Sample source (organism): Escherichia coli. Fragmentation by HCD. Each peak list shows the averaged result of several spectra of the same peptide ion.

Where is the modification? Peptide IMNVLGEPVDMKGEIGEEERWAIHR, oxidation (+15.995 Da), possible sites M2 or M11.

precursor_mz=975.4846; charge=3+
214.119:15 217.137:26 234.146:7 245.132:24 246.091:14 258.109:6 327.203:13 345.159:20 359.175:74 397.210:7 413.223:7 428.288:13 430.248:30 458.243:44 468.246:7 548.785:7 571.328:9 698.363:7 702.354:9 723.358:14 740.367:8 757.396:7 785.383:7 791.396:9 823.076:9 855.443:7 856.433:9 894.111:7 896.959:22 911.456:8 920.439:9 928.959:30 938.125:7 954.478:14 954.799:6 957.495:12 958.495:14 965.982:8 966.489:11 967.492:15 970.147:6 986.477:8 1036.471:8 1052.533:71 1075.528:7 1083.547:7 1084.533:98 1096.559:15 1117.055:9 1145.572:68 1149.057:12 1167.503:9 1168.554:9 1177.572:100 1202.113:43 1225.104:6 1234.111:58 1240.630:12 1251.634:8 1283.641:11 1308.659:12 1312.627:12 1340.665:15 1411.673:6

M11, not M2, is consistent with b3+ at 359.175, y20++ at 1177.572 and y21++ at 1234.111. IMNVLGEPVDM[Oxidation]KGEIGEEERWAIHR, with M11 as the site.

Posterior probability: 0.99
Annotation: {"214.119": "internal NV", "217.137": "a2+", "245.132": "b2+", "246.091": "internal MN", "327.203": "internal NVL", "345.159": "internal MNV", "359.175": "b3+", "397.210": "internal LGEP", "430.248": "a4+", "458.243": "b4+", "548.785": "y8++", "571.328": "b5+", "698.363": "y11++", "740.367": "b7-NH3+", "757.396": "b7+", "791.396": "y13++", "855.443": "y14++", "894.111": "y23+++", "896.959": "y15-CH4SO++", "920.439": "y15-NH3++", "928.959": "y15++", "954.478": "y16-CH4SO++", "986.477": "y16++", "1052.533": "y18-CH4SO++", "1075.528": "y18-H2O++", "1084.533": "y18++", "1096.559": "y8+", "1117.055": "y19-CH4SO++", "1145.572": "y20-CH4SO++", "1149.057": "y19++", "1168.554": "y20-H2O++", "1177.572": "y20++", "1202.113": "y21-CH4SO++", "1225.104": "y21-H2O++", "1234.111": "y21++", "1251.634": "y22-CH4SO++", "1283.641": "y22++", "1308.659": "y23-CH4SO++", "1340.665": "y23++"}